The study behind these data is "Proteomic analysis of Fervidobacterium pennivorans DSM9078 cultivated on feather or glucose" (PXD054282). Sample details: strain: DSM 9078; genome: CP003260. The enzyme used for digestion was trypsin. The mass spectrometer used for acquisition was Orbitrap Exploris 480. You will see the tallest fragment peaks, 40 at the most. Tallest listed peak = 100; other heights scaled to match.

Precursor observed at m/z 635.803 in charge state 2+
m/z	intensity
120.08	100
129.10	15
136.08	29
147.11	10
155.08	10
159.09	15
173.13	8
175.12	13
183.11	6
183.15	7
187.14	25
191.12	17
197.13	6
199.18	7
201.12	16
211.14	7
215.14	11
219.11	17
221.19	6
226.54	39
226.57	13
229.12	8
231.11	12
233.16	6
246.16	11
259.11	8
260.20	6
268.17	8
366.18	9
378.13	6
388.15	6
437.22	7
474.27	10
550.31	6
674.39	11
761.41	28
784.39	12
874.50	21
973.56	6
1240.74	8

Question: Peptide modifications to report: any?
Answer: Yes. Modification(s): cyclisation to pyroglutamate on the N-terminus.

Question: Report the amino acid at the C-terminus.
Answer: Residue: lysine (K).

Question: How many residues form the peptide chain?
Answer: Residues: 10.

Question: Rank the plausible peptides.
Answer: [-17.0265]-QFEVFDDFIK
Est. probability: 0.99
Other possibilities: none

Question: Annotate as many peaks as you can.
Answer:
- 147.11: y1
- 260.20: y2
- 784.39: y6
- 259.11: b2
- 388.15: b3
- 129.10: y1-H2O
- 231.11: a2
- 378.13: internal-FDD
- 120.08: immonium F

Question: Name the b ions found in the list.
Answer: b2 and b3.

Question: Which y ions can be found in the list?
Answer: y1, y2 and y6.